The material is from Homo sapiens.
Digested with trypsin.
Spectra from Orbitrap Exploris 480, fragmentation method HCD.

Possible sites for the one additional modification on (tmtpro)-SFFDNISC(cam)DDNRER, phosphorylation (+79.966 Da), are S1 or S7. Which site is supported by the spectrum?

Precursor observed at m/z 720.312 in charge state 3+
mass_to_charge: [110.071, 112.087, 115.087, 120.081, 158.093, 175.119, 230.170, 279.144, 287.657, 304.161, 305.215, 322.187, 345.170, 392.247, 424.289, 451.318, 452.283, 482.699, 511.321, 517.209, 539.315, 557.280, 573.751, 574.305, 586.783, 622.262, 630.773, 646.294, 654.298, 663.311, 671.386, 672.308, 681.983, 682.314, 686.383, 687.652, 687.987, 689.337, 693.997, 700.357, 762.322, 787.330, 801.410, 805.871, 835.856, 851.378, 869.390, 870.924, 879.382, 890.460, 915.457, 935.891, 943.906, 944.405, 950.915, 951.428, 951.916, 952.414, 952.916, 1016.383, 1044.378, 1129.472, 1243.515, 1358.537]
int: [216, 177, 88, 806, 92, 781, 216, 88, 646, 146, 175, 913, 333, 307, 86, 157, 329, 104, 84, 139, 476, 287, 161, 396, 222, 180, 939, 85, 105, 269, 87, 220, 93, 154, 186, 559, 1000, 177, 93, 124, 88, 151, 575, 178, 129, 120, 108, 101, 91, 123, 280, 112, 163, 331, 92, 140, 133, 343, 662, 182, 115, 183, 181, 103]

(tmtpro)-SFFDNIS(ph)C(cam)DDNRER, with S7 as the site. S7 fits b_1 at 392.247, b_2 at 539.315 and b_4 at 801.410; the alternative, S1, fails to.

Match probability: 0.99
Identified fragments: 687.99 (prec-98^3 isotope); 630.77 (y_10-98^2); 120.08 (immonium F); 175.12 (y_1); 287.66 (y_4^2); 801.41 (b_4); 687.65 (prec-98^3); 539.32 (b_2); 574.31 (y_4); 345.17 (y_5^2); 392.25 (b_1); 557.28 (y_4-17); 915.46 (b_5); 672.31 (y_5-17); 686.38 (b_3); 112.09 (immonium R-17); 689.34 (y_5); 305.22 (tag ion); 573.75 (y_9-98^2); 787.33 (y_6-17); 304.16 (y_2); 517.21 (y_8-98^2); 482.70 (y_7^2); 158.09 (y_1-17); 279.14 (y_4-17^2); 511.32 (a_2)